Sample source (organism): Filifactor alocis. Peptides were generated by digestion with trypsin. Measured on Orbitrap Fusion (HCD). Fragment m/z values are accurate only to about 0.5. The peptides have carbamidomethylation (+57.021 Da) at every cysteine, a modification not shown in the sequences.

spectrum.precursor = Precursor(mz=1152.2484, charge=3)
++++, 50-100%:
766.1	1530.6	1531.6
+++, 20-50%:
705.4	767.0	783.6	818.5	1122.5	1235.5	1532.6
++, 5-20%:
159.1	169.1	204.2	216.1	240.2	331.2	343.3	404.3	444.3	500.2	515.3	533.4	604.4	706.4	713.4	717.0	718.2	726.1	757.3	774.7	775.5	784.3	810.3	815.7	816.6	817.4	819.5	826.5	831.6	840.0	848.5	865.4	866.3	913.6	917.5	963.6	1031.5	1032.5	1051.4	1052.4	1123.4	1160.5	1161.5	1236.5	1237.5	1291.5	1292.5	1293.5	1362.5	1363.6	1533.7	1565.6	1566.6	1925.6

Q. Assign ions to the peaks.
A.
y2 +GK 204.2
y4 +TV 404.3
y5 +E 533.4
y6 +A 604.4
y7 +T 705.4
y8 +L 818.5
y9 +V 917.5
y10 +N 1031.5
y11 +E 1160.5
y12 +M 1291.5
y13 +A 1362.5
y15 +PA 1530.6
y15(2+) 766.1
y16(2+) +V 815.7
b3 +KIT 343.3
b6 +MDE 718.2
b7 +F 865.4
b8 +W 1051.4
b9 +A 1122.5
b10 +L 1235.5
b12(2+) +NT 726.1
b13 +D 1565.6
b13(2+) 783.6
b14(2+) +I 840.0
b15(2+) +F 913.6
y5-H2O 515.3
immonium W 159.1
y7 isotope 706.4
y8 isotope 819.5
b7 isotope 866.3
y10 isotope 1032.5
b8 isotope 1052.4
b9 isotope 1123.4
y11 isotope 1161.5
b10 isotope 1236.5
y12 isotope 1292.5
y13 isotope 1363.6
y15 isotope 1531.6
b13 isotope 1566.6

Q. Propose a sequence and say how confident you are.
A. KITMDEFWALNTDIFVPAAMENVLTAETVGK (high)